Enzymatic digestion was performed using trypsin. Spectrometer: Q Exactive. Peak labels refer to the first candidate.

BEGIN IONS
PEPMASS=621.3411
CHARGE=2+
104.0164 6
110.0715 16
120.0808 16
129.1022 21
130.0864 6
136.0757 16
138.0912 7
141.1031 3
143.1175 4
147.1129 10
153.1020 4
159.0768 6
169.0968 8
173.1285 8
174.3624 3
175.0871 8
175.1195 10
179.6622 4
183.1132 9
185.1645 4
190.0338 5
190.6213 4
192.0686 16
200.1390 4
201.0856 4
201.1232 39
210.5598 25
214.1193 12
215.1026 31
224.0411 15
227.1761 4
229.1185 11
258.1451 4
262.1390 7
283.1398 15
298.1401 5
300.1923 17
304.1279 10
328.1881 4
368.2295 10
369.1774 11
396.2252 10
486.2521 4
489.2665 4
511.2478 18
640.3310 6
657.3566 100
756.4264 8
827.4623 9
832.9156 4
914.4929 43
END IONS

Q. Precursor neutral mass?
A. It comes to 1240.668 Da, via (m/z − 1.00728) × 2.

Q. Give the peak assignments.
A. 147.1129 -> y1 | 262.1390 -> y2 | 489.2665 -> y4 | 657.3566 -> y6 | 756.4264 -> y7 | 827.4623 -> y8 | 914.4929 -> y9 | 215.1026 -> b2 | 328.1881 -> b3 | 486.2521 -> b5 | 129.1022 -> y1-H2O | 130.0864 -> y1-NH3 | 640.3310 -> y6-NH3 | 300.1923 -> a3 | 258.1451 -> int. SAV | 283.1398 -> int. PAN | 396.2252 -> int. PANI | 511.2478 -> int. PANID

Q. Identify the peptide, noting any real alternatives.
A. VN[Deamidated]LSAVPANIDK
Confidence in the match: firm